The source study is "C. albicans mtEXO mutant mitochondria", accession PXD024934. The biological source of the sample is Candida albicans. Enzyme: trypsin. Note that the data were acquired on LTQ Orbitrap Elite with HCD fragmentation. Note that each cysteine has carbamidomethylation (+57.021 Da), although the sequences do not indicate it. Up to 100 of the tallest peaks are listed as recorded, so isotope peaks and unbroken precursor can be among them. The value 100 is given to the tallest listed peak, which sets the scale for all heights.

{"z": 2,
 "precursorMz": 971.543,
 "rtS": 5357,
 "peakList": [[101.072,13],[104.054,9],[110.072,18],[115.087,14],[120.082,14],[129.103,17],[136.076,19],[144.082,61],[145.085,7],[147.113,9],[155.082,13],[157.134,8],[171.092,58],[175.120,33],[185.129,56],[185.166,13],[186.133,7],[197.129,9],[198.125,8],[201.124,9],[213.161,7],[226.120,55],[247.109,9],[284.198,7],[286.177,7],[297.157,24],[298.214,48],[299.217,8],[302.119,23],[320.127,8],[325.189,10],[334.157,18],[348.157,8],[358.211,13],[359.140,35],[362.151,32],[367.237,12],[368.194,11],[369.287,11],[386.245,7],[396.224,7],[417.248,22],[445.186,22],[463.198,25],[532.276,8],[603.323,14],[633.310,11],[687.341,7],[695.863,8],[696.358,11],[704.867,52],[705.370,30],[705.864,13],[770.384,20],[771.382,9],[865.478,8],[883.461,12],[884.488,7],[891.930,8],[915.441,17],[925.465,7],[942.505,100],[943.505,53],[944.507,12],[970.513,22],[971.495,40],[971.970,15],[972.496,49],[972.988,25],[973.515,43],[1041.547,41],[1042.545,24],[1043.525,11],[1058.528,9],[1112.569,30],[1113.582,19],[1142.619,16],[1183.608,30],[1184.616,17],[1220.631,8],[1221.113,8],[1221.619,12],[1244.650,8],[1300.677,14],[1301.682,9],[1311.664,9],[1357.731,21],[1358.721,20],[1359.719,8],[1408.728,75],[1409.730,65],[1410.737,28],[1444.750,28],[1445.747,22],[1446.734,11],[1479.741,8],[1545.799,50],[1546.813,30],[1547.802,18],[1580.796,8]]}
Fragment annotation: a(2) (157.134), y(1) (175.120), b(2) (185.129), b(2) iso1 (186.133), ALV internal (284.198), b(3) (298.214), b(3) iso1 (299.217), y(3)-NH3 (358.211), y(5) (603.323), y(8) (942.505), y(8) iso1 (943.505), y(8) iso2 (944.507), y(10) (1142.619), y(12) (1300.677), y(12) iso1 (1301.682), y(13) (1357.731), y(14) (1444.750), y(14) iso1 (1445.747), y(15) (1545.799), y(15) iso1 (1546.813)
Interpretation: IALVTSGGTTVPLENNTVR
Chance of being right: 99%
Backbone bonds with an ion: 10 of 18
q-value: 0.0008
Species: Candida albicans
Residues whose order the peaks leave open: I1-A2, G8-T9, T10-V11, P12-E14, N15-V18